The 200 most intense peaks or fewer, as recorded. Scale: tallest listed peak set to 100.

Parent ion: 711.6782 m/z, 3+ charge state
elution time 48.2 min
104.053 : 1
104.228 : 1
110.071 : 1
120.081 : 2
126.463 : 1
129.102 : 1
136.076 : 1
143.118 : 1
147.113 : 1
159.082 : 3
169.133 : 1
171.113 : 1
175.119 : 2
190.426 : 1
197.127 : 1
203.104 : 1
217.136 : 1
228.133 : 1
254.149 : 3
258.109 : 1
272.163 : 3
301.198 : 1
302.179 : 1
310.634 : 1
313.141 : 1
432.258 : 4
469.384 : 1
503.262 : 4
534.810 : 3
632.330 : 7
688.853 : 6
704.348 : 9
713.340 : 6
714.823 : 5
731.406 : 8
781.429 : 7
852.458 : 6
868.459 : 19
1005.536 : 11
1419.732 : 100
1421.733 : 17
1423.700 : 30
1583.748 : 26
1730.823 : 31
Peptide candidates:
1) ASLMFFQDSTHHVAESIGR - 0.99
Chemical formula: C93H141N27O29S; Theoretical neutral mass: 2132.0109 Da; Bonds covered: 9 of 18; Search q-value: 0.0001; Protein: mitochondrial processing peptidase (CHLRE_12g523850v5, A8J5P7); Residues: 412-430; Taxon: Chlamydomonas reinhardtii; Measured neutral mass: 2132.013 Da
Peak assignments: 175.12 y1+, 432.26 y4+, 632.33 y6+, 731.41 y7+, 868.46 y8+, 1005.54 y9+, 503.26 y9++, 1583.75 y14+, 1730.82 y15+, 272.16 b3+, 254.15 b3-H2O+, 104.05 Imm-M, 110.07 Imm-H, 120.08 Imm-F

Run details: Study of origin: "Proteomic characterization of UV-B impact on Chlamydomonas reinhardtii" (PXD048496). The sample derives from Chlamydomonas reinhardtii. Recorded for this sample: material: cells, membrane-enriched pellet; treatment: UV-B; time: 16 h; medium: High Salt Medium. The proteins underwent trypsin digestion. Recorded on Q Exactive HF.